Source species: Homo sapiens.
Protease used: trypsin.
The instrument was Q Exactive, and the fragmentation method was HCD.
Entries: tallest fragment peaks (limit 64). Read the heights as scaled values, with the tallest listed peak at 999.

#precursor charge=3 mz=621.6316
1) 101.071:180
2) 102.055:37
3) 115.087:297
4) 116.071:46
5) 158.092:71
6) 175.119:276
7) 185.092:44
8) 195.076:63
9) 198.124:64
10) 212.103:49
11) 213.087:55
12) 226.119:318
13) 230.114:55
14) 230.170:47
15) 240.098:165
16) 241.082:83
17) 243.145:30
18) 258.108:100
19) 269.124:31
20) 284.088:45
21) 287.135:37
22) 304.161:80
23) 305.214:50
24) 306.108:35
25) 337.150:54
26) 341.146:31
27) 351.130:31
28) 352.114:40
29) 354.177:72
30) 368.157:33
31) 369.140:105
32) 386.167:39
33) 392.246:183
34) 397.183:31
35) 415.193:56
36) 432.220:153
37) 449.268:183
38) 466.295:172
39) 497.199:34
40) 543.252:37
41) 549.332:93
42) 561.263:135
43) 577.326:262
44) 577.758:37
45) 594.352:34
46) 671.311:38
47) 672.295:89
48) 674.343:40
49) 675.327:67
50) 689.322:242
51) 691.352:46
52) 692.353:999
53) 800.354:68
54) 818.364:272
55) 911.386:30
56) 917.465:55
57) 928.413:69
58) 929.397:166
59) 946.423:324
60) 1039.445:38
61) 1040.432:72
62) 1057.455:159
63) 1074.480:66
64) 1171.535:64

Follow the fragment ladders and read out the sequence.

The precursor at m/z 621.6316, charge 3+, has a neutral mass of 1861.873 Da.

y series, read from the C-terminus, beginning at water plus a proton (19.018):
y1 175.119: +156.101 = R
y2 304.161: +129.042 = E
y3 432.220: +128.059 = Q
y4 561.263: +129.043 = E
y5 689.322: +128.059 = Q
y6 818.364: +129.042 = E
y7 946.423: +128.059 = Q
y8 1074.480: +128.057 = Q
y9 1171.535: +97.055 = P
Whole peptide (MH+) minus the last y ion: 691.35 = a stretch that the mass alone does not identify

b series, reading in from the N-terminus, initial value a proton (1.007):
b1 392.246: +391.239 = S with the terminal +304.21
b2 449.268: +57.022 = G
b3 577.326: +128.058 = Q
b4 692.353: +115.027 = D
b6 917.465: +225.112 = possibly P + Q (order not shown)

[+304.2071]-SGQDPQQEQEQER is the matched peptide, and its calculated mass is 1861.873 Da.

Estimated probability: 99%
Assignments: Q immonium 101.071 | E immonium 102.055 | y1-NH3 158.092 | y1 175.119 | internal DP-CO 185.092 | internal PQ-CO 198.124 | internal DP 213.087 | internal PQ 226.119 | internal QE-CO 230.114 | internal QE-H2O 240.098 | internal QE 258.108 | y2-NH3 287.135 | y2 304.161 | cleaved tag 305.214 | internal QDP 341.146 | internal PQQ 354.177 | internal QQE-H2O 368.157 | internal QQE 386.167 | b1 392.246 | y3-NH3 415.193 | y3 432.220 | b2 449.268 | y4-H2O 543.252 | a3 549.332 | y4 561.263 | b3 577.326 | y9-NH3^2 577.758 | y5-H2O 671.311 | y5-NH3 672.295 | b4-H2O 674.343 | b4-NH3 675.327 | y5 689.322 | b4 692.353 | y6-H2O 800.354 | y6 818.364 | b6 917.465 | y7-H2O 928.413 | y7-NH3 929.397 | y7 946.423 | y8-NH3 1057.455 | y8 1074.480 | y9 1171.535